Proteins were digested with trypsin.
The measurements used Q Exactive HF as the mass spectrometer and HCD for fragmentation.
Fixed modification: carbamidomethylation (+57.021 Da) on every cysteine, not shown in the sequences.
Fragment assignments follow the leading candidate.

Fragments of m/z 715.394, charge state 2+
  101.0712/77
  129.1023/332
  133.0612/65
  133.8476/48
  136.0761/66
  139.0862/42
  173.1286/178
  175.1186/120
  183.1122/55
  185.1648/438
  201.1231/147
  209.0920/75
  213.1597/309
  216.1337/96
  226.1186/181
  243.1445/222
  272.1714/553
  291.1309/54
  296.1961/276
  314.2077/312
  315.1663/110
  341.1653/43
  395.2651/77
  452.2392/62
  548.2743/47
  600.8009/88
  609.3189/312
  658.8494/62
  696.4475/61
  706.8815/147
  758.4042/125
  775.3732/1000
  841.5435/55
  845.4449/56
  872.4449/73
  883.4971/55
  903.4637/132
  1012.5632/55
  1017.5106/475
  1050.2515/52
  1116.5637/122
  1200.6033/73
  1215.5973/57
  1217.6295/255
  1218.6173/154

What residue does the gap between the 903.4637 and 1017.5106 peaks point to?
Spacing 114.0469 -> asparagine (N), residue mass 114.0429.

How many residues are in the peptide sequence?
It has 12 residues.

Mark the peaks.
175.1186 = y1, 272.1714 = y2, 775.3732 = y6, 903.4637 = y7, 452.2392 = y7++, 1017.5106 = y8, 1217.6295 = y10, 609.3189 = y10++, 658.8494 = y11++, 213.1597 = b2, 314.2077 = b3, 1200.6033 = y10-NH3, 600.8009 = y10-NH3++, 296.1961 = b3-H2O, 395.2651 = b4-H2O, 185.1648 = a2, 706.8815 = parent-NH3++, 173.1286 = internal-VT-CO, 183.1122 = internal-VT-H2O, 201.1231 = internal-VT, 243.1445 = internal-NK, 315.1663 = internal-TVN, 136.0761 = immonium Y

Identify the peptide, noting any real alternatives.
LVTVNKPNYEPR
Certainty: 99%

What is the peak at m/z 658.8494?
Assignment for m/z 658.8494: y11++, i.e. the last 11 residues (VTVNKPNYEPR), charge 2+.

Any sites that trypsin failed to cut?
No missed cleavages.